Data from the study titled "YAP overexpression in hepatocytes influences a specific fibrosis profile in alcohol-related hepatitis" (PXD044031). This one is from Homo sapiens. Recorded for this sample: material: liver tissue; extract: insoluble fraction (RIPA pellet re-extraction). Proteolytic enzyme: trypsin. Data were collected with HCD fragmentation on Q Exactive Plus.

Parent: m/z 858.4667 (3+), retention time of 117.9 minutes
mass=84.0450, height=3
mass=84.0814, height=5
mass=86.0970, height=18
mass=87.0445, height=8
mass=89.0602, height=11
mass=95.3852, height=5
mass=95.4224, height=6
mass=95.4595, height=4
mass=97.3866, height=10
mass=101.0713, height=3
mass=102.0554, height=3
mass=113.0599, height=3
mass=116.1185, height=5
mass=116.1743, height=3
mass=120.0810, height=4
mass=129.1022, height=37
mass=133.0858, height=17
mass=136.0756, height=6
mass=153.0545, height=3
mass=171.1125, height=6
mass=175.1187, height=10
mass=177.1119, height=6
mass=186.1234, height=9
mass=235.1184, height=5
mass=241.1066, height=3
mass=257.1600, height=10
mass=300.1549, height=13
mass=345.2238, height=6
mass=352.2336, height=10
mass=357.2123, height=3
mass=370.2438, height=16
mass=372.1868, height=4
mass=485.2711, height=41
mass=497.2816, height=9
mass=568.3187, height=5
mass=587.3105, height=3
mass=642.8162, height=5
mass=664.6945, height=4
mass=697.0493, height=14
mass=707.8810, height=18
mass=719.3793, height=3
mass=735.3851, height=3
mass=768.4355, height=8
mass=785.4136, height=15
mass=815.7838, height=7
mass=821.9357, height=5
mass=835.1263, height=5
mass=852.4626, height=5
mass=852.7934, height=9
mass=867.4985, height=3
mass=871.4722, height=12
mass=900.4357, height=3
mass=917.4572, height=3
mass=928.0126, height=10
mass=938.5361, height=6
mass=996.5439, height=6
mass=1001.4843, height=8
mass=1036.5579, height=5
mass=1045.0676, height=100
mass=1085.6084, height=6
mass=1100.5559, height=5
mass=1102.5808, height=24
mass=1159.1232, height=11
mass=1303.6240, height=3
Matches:
1. AGKLDPHLVLDQLRC[Carbamidomethyl]NGVLEGIR [90%]
PTMs: carbamidomethylation on C15
Chemical formula: C111H189N35O33S
Monoisotopic mass: 2572.3908 Da
Bond coverage: 12 of 22
Observed mass: 2572.378 Da
Matched peaks: [(1045.07, "y18²⁺"), (485.27, "b5"), (1102.58, "y19²⁺"), (86.10, "imm L/I"), (707.88, "y12²⁺"), (370.24, "b4"), (300.15, "internal LEG"), (871.47, "y15²⁺"), (1159.12, "y20²⁺"), (928.01, "y16²⁺"), (352.23, "b4-H2O"), (175.12, "y1"), (257.16, "b3"), (852.79, "precursor-NH3³⁺"), (186.12, "internal GK"), (815.78, "y21³⁺"), (171.11, "internal GI"), (996.54, "y17²⁺"), (345.22, "y3"), (177.11, "b4-NH3²⁺"), (84.08, "imm K-NH3"), (235.12, "internal PH"), (852.46, "precursor-H2O³⁺"), (1036.56, "y18-NH3²⁺"), (821.94, "y14²⁺"), (102.06, "imm E"), (357.21, "internal KLD"), (587.31, "y10²⁺"), (719.38, "b7"), (101.07, "a2"), (84.05, "imm E-H2O")]